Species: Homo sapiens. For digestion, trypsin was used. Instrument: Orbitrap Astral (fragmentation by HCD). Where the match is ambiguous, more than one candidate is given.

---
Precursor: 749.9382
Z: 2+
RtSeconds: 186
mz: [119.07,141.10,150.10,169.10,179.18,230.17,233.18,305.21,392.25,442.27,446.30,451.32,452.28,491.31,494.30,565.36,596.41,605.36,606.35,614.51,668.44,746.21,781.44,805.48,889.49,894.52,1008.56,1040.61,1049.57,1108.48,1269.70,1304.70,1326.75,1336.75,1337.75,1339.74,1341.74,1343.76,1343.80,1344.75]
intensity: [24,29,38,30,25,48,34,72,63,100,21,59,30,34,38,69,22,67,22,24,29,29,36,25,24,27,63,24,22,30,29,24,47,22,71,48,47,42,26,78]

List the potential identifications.
(tmtpro)-SVNLSENK(tmtpro)
ID confidence: 99%

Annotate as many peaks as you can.
305.21  cleaved tag
565.36  y2
605.36  b3
1008.56  y6
392.25  b1
451.32  y1
781.44  y4
491.31  b2
894.52  y5
805.48  b5

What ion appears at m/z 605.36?
That peak, m/z 605.36, is b3: the first 3 residues (SVN), charge 1+.

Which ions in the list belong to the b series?
b1, b2, b3 and b5.